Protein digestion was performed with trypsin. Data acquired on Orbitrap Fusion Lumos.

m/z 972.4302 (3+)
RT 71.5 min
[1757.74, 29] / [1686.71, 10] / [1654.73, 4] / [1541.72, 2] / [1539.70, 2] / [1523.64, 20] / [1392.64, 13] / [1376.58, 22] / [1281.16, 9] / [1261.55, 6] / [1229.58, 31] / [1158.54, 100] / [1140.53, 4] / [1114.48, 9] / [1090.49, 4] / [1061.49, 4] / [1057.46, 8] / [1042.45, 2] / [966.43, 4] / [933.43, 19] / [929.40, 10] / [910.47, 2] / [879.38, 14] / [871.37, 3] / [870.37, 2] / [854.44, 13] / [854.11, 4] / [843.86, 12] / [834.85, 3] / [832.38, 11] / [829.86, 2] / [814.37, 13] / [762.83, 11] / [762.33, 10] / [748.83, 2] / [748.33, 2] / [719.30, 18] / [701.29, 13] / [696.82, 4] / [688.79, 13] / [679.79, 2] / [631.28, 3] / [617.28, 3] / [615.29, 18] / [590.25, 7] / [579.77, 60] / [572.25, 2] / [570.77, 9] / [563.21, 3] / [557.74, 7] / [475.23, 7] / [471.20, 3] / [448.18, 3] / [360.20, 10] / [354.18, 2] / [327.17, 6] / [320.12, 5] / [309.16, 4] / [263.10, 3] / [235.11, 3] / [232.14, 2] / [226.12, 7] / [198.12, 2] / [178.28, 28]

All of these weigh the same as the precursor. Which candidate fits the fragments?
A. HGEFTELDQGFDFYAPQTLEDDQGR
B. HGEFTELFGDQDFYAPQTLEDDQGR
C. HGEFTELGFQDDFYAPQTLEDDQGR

A

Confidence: confident, 99%
Labelled peaks: 198.12 int. PQ-CO, 226.12 int. PQ, 232.14 y2, 235.11 int. YA, 263.10 int. FD, 309.16 int. PQT-H2O, 320.12 int. GFD, 327.17 int. PQT, 360.20 y3, 448.18 int. DQGF, 471.20 b4, 475.23 y4, 557.74 b10^2+, 570.77 y10-H2O^2+, 572.25 b5, 579.77 y10^2+, 590.25 y5, 615.29 y11^2+, 631.28 b11^2+, 679.79 b12-H2O^2+, 688.79 b12^2+, 696.82 y12^2+, 701.29 b6, 719.30 y6, 762.33 b13^2+, 762.83 b13^2+ iso1, 814.37 b7, 832.38 y7, 834.85 b14-H2O^2+, 843.86 b14^2+, 870.37 b15-H2O^2+, 879.38 b15^2+, 929.40 b8, 933.43 y8, 966.43 precursor-H2O^3+, 1042.45 b18^2+, 1057.46 b9, 1061.49 y9, 1090.49 b19-NH3^2+, 1114.48 b10, 1140.53 y10-H2O, 1158.54 y10, 1229.58 y11, 1261.55 b11, 1376.58 b12, 1392.64 y12, 1523.64 b13, 1539.70 y13, 1654.73 y14, 1686.71 b14, 1757.74 b15